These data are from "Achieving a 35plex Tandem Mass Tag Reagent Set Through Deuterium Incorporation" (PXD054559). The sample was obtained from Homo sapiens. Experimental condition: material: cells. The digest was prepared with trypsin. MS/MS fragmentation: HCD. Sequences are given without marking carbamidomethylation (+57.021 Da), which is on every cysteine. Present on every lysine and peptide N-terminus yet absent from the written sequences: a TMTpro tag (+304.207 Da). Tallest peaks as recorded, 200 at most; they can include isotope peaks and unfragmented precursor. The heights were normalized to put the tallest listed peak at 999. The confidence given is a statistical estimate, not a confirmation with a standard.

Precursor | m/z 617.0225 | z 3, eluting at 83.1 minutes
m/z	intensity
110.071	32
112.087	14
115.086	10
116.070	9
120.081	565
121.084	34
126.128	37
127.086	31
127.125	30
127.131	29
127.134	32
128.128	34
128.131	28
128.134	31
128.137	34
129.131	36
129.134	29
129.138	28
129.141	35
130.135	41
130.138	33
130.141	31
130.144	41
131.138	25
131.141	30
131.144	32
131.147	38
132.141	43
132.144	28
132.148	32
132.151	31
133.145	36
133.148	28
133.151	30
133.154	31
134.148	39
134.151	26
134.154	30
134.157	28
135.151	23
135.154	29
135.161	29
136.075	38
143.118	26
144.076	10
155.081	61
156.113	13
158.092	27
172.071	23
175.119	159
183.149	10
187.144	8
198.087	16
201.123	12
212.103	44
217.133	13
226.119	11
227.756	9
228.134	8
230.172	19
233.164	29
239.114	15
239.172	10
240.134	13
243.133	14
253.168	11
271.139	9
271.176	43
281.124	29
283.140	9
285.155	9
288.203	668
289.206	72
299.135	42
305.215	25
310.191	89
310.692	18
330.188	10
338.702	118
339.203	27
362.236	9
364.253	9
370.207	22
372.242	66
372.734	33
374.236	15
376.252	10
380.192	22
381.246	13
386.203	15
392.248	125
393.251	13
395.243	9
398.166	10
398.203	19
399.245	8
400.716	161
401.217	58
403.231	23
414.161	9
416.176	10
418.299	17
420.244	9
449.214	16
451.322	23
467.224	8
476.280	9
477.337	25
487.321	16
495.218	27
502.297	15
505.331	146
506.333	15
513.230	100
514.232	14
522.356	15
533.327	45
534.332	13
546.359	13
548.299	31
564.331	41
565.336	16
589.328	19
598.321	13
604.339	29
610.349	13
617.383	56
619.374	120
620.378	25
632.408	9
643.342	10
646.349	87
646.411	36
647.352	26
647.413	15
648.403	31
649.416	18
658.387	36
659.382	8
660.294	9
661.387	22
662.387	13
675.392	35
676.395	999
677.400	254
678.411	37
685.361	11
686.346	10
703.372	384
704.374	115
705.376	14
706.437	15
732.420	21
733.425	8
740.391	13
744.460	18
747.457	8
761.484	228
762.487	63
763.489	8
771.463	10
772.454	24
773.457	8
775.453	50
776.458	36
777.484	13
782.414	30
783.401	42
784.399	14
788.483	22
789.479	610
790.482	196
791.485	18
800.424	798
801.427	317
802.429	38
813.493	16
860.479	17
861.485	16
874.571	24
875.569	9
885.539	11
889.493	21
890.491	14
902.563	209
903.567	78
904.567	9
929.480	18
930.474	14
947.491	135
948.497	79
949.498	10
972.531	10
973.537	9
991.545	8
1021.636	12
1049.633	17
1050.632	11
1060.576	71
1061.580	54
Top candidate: SINGILFPGGSVDLR
P(correct): 99%
Molecular formula: C77[13C]7H138N20[15N]2O24
Monoisotopic mass: 1848.0430 Da
Backbone bonds with an ion: 14 of 14
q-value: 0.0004
Protein match: Gamma-glutamyl hydrolase (GGH, Q92820)
Location: 89-103
Species: Homo sapiens
Observed mass: 1848.046 Da
Residues whose order the peaks leave open: none
Peaks accounted for: 112.09 [Imm-R-17], 120.08 [Imm-F], 121.08 [Imm-F iso1], 126.13 [reporter ion], 127.09 [int(PG-28)], 127.13 [reporter ion], 127.13 [reporter ion], 127.13 [reporter ion], 128.13 [reporter ion], 128.13 [reporter ion], 128.13 [reporter ion], 128.14 [reporter ion], 129.13 [reporter ion], 129.13 [reporter ion], 129.14 [reporter ion], 129.14 [reporter ion], 130.14 [reporter ion], 130.14 [reporter ion], 130.14 [reporter ion], 130.14 [reporter ion], 131.14 [reporter ion], 131.14 [reporter ion], 131.14 [reporter ion], 131.15 [reporter ion], 132.14 [reporter ion], 132.14 [reporter ion], 132.15 [reporter ion], 132.15 [reporter ion], 133.15 [reporter ion], 133.15 [reporter ion], 133.15 [reporter ion], 133.15 [reporter ion], 134.15 [reporter ion], 134.15 [reporter ion], 134.15 [reporter ion], 134.16 [reporter ion], 135.15 [reporter ion], 135.15 [reporter ion], 135.16 [reporter ion], 144.08 [int(NG-28)], 155.08 [int(PG)], 158.09 [y1-17], 172.07 [int(NG)], 175.12 [y1], 212.10 [int(PGG)], 228.13 [int(IN)], 271.18 [y2-17], 285.16 [int(ING)], 288.20 [y2], 289.21 [y2 iso1], 299.14 [int(PGGS)], 305.22 [cleaved tag], 364.25 [a1], 386.20 [y3-17], 392.25 [b1], 393.25 [b1 iso1], 398.20 [int(PGGSV)], 400.72 [y8(2+)], 401.22 [y8(2+) iso1], 403.23 [y3], 477.34 [a2], 487.32 [b2-18], 502.30 [y4], 505.33 [b2], 506.33 [b2 iso1], 513.23 [int(PGGSVD)], 514.23 [int(PGGSVD) iso1], 589.33 [y5], 619.37 [b3], 620.38 [b3 iso1], 646.35 [y6], 647.35 [y6 iso1], 648.40 [a4], 658.39 [b4-18], 676.40 [b4], 677.40 [b4 iso1], 685.36 [y7-18], 686.35 [y7-17], 703.37 [y7], 704.37 [y7 iso1], 705.38 [y7 iso2], 761.48 [a5], 762.49 [a5 iso1], 763.49 [a5 iso2], 771.46 [b5-18], 772.45 [b5-17], 773.46 [b5-17 iso1], 782.41 [y8-18], 783.40 [y8-17], 784.40 [y8-17 iso1], 789.48 [b5], 790.48 [b5 iso1], 791.49 [b5 iso2], 800.42 [y8], 801.43 [y8 iso1], 802.43 [y8 iso2], 874.57 [a6], 875.57 [a6 iso1], 885.54 [b6-17], 902.56 [b6], 903.57 [b6 iso1], 904.57 [b6 iso2], 929.48 [y9-18], 930.47 [y9-18 iso1], 947.49 [y9], 948.50 [y9 iso1], 949.50 [y9 iso2], 1021.64 [a7], 1049.63 [b7], 1050.63 [b7 iso1], 1060.58 [y10], 1061.58 [y10 iso1]